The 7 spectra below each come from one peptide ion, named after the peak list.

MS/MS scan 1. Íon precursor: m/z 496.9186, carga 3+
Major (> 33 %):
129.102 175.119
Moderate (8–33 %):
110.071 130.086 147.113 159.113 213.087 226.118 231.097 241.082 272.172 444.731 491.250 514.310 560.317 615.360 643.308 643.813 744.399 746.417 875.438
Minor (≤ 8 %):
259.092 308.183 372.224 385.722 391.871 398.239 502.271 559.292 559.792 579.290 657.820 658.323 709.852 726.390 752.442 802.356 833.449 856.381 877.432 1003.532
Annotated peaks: 175.119 y1 | 272.172 y2 | 514.310 y4 | 615.360 y5 | 308.183 y5++ | 744.399 y6 | 875.438 y7 | 1003.532 y8 | 502.271 y8++ | 559.292 y9++ | 259.092 b2 | 657.820 b11++ | 726.390 y6-H2O | 241.082 b2-H2O | 856.381 b7-H2O | 231.097 a2 | 491.250 p-NH3+++ | 559.792 y9++ iso1 | 658.323 b11++ iso1
Match: EELNKMETNKPR, 99%
Formula: C61H105N19O22S | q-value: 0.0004 | Precursor neutral mass: 1487.734 Da

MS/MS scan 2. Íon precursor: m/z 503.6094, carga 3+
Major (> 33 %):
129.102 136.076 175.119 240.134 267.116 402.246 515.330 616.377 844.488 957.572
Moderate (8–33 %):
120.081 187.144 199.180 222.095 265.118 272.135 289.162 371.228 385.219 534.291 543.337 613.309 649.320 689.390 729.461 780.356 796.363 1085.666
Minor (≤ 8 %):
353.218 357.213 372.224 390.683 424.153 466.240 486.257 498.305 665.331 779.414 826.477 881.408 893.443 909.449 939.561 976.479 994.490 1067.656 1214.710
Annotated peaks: 175.119 y1 | 289.162 y2 | 402.246 y3 | 515.330 y4 | 616.377 y5 | 729.461 y6 | 844.488 y7 | 957.572 y8 | 1085.666 y9 | 543.337 y9++ | 1214.710 y10 | 689.390 y11++ | 424.153 b3 | 665.331 b5 | 780.356 b6 | 390.683 b6++ | 893.443 b7 | 994.490 b8 | 272.135 y2-NH3 | 385.219 y3-NH3 | 498.305 y4-NH3 | 826.477 y7-H2O | 939.561 y8-H2O | 1067.656 y9-H2O | 976.479 b8-H2O | 267.116 a2 | 353.218 int EKI-H2O | 357.213 int KID | 371.228 int EKI | 486.257 int EKID | 534.291 int YEKI | 136.076 immonium Y
Match: MYEKIDLTLLNR, 99%
Formula: C67H113N17O20S | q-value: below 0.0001 | Precursor neutral mass: 1507.806 Da

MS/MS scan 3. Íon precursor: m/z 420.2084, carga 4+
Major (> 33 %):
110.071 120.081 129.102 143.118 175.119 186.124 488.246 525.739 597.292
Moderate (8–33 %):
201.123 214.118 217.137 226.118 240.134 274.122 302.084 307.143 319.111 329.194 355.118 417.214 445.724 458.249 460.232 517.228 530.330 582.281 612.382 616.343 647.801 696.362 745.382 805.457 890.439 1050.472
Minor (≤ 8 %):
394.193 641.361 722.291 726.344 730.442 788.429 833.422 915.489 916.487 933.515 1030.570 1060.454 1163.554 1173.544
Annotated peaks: 175.119 y1 | 329.194 y3 | 460.232 y4 | 597.292 y5 | 696.362 y6 | 833.422 y7 | 417.214 y7++ | 890.439 y8 | 445.724 y8++ | 1050.472 y9 | 525.739 y9++ | 1163.554 y10 | 582.281 y10++ | 647.801 y11++ | 214.118 b2 | 517.228 y9-NH3++ | 186.124 a2 | 274.122 int IC[Carbamidomethyl] | 355.118 int C[Carbamidomethyl]GH | 110.071 immonium H
Match: NVGLMIC[Carbamidomethyl]GHVHMGPR, 99%
Formula: C70H116N24O18S3 | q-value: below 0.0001 | Precursor neutral mass: 1676.804 Da

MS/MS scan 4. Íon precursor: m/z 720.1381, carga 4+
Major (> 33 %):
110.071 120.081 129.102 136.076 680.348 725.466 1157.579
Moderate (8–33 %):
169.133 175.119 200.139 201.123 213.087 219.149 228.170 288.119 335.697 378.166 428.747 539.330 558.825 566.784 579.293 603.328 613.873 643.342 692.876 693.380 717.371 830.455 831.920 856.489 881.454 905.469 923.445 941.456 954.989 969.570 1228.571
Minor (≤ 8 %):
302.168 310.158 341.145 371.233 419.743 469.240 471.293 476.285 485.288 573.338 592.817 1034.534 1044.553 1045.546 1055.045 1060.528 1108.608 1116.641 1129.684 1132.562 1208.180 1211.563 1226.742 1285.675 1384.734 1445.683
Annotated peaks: 1060.528 y10 | 1157.579 y11 | 579.293 y11++ | 1285.675 y12 | 643.342 y12++ | 1384.734 y13 | 692.876 y13++ | 831.920 y15++ | 881.454 y16++ | 954.989 y17++ | 1055.045 y19++ | 129.102 b2++ | 573.338 b6 | 335.697 b7++ | 856.489 b9 | 428.747 b9++ | 969.570 b10 | 485.288 b10++ | 1116.641 b11 | 558.825 b11++ | 200.139 y2-H2O | 201.123 y2-NH3 | 419.743 b9-H2O++ | 476.285 b10-H2O++ | 228.170 int VK | 378.166 int VYD | 120.081 immonium F | 136.076 immonium Y | 693.380 y13++ iso1
Match: KKATGSPVSIFVYDVKPGAEEQTQVAK, 90%
Formula: C129H209N33O41 | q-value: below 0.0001 | Precursor neutral mass: 2876.523 Da

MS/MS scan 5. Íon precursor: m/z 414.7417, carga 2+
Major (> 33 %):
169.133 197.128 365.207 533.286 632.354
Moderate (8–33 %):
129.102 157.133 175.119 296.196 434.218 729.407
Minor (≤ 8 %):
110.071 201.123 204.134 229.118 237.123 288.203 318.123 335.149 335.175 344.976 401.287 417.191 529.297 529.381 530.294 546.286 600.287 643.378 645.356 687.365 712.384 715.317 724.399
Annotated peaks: 175.119 y1 | 335.149 y2 | 434.218 y3 | 533.286 y4 | 632.354 y5 | 729.407 y6 | 365.207 y6++ | 197.128 b2 | 296.196 b3 | 318.123 y2-NH3 | 417.191 y3-NH3 | 712.384 y6-NH3 | 169.133 a2
Match: VPVVVC[Carbamidomethyl]R, 99%
Formula: C36H65N11O9S | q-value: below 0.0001 | Precursor neutral mass: 827.469 Da

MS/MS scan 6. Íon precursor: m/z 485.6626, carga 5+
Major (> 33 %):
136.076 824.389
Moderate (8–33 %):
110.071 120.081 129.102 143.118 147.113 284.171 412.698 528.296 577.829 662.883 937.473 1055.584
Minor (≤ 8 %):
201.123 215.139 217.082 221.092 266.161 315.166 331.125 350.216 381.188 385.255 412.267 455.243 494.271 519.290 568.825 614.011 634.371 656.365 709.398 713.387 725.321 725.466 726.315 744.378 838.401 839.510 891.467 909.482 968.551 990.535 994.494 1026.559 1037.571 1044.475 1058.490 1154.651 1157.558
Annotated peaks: 147.113 y1 | 284.171 y2 | 412.267 y3 | 725.466 y6 | 839.510 y7 | 968.551 y8 | 1055.584 y9 | 528.296 y9++ | 1154.651 y10 | 577.829 y10++ | 634.371 y11++ | 662.883 y12++ | 381.188 b4 | 494.271 b5 | 824.389 b9 | 412.698 b9++ | 937.473 b10 | 1157.558 b12 | 266.161 y2-H2O | 1037.571 y9-H2O | 519.290 y9-H2O++ | 568.825 y10-H2O++ | 129.102 a2 | 909.482 a10 | 201.123 int SL | 215.139 int IT | 217.082 int SE | 221.092 int YG | 315.166 int NSL | 331.125 int SEN | 110.071 immonium H | 136.076 immonium Y
Match: VGSHITGGDIYGIVSENSLIKHK, 99%
Formula: C107H174N30O34 | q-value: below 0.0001 | Precursor neutral mass: 2423.277 Da

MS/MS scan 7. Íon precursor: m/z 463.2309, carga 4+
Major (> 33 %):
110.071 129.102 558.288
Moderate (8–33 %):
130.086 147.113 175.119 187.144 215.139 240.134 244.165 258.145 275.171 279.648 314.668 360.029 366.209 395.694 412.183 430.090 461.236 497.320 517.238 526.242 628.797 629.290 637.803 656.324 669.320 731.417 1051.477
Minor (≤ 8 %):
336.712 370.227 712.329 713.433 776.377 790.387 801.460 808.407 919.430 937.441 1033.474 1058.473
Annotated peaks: 147.113 y1 | 275.171 y2 | 461.236 y4 | 558.288 y5 | 279.648 y5++ | 937.441 b8 | 1051.477 b9 | 526.242 b9++ | 129.102 y1-H2O | 130.086 y1-NH3 | 258.145 y2-NH3 | 669.320 y6-NH3 | 790.387 b7-H2O | 395.694 b7-H2O++ | 919.430 b8-H2O | 1033.474 b9-H2O | 517.238 b9-H2O++ | 637.803 b11-H2O++ | 412.183 int QPGE | 110.071 immonium H
Match: EDKIHNAENIQPGEQK, 90%
Formula: C77H124N24O29 | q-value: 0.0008 | Precursor neutral mass: 1848.894 Da

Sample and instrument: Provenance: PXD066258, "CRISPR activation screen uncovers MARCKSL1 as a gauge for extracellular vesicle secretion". Sample: Homo sapiens. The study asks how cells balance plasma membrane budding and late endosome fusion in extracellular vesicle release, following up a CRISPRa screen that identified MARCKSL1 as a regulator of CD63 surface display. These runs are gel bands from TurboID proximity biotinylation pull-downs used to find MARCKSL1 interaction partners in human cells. TurboID streptavidin pull-down gel bands; reduction, alkylation, in-gel trypsin digestion. enzyme=trypsin. For these spectra the fragmentation method was HCD.